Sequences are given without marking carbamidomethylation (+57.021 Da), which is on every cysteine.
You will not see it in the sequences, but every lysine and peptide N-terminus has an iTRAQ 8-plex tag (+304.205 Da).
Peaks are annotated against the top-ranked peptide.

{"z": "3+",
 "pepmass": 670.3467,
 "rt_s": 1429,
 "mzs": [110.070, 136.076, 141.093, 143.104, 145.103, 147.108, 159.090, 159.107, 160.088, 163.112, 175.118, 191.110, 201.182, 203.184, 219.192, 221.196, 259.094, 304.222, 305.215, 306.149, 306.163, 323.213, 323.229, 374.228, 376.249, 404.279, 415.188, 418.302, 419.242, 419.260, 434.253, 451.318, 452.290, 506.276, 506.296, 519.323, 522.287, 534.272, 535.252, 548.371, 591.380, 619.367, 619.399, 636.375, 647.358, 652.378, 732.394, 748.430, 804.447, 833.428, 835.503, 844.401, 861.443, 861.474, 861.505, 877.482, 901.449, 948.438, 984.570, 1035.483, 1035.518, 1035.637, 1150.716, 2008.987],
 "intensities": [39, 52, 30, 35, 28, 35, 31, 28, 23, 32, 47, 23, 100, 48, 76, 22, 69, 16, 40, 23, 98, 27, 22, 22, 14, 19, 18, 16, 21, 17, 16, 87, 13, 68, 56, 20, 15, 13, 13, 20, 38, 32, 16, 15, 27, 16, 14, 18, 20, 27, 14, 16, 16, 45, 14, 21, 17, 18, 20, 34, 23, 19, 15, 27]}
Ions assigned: {"175.118": "y1 +R", "306.163": "y2 +M", "534.272": "y4 +IN(deam)", "647.358": "y5 +I", "833.428": "y7 +GE", "948.438": "y8 +N(deam)", "1035.483": "y9 +S", "506.296": "b3 +SGG", "619.367": "b4 +I", "804.447": "b6 +QG", "861.474": "b7 +G", "591.380": "a4", "305.215": "whole tag"}
First choice: SGGIQGGISN(deam)GEIIN(deam)MR
Estimated probability: 0.98
Modifications: deamidation on N10 and deamidation on N15; Theoretical neutral mass: 2008.0202 Da; Share of listed intensity explained: 26%; Backbone bonds with an ion: 11 of 16; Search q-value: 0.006; Observed mass: 2008.018 Da; Stretches of unproven order: S1-G3, Q5-G6, G11-E12, I14-N15

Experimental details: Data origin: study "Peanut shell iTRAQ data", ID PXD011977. The analysed material came from Arachis hypogaea. Recorded for this sample: run type: fraction series; material: shell; extract: high-pH reversed-phase peptide fraction; itraq channels: mixed treatment conditions. The digesting enzyme was trypsin. The experiment used TripleTOF 5600 as its mass spectrometer.